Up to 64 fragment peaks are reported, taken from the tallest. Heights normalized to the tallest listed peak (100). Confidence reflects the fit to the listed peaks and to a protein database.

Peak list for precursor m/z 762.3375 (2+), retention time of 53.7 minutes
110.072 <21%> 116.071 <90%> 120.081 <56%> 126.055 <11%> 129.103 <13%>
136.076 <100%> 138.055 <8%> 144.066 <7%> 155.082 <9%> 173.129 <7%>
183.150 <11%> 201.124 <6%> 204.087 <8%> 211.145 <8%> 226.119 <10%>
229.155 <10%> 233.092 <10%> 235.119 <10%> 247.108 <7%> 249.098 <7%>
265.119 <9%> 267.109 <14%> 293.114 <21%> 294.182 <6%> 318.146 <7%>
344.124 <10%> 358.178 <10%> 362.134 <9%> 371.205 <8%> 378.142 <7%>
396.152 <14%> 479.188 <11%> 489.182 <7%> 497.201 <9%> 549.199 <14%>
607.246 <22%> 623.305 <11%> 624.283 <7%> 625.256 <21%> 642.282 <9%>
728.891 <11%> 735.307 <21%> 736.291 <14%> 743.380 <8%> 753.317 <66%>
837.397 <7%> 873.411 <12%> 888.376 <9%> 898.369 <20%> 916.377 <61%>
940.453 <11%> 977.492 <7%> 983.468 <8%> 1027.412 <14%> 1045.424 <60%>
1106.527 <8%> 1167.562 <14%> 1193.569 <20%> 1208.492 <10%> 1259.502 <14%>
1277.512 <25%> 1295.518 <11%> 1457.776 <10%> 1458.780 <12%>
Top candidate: EHETQQYEYSLP 99%
Mods: none
Calculated monoisotopic mass: 1522.6576 Da
Mass error: +1.9 ppm
Bond coverage: 10 of 11
Protein: Ameloblastin (AMBN, Q9NP70)
Taxon: Homo sapiens
Neutral mass: 1522.660 Da
What each peak is: 110.072 imm H, 116.071 y1, 136.076 imm Y, 173.129 internal SL-CO, 201.124 internal SL, 211.145 y2-H2O, 229.155 y2, 249.098 b2-H2O, 265.119 internal YE-CO, 267.109 b2, 293.114 internal YE, 378.142 b3-H2O, 396.152 b3, 479.188 b4-H2O, 497.201 b4, 607.246 b5-H2O, 625.256 b5, 735.307 b6-H2O, 736.291 b6-NH3, 753.317 b6, 898.369 b7-H2O, 916.377 b7, 1027.412 b8-H2O, 1045.424 b8, 1208.492 b9, 1277.512 b10-H2O, 1295.518 b10

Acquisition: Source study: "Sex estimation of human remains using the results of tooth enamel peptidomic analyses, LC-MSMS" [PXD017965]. Taxonomy: Homo sapiens. The peptides were analyzed without enzymatic digestion. Mass spectrometer: Q Exactive.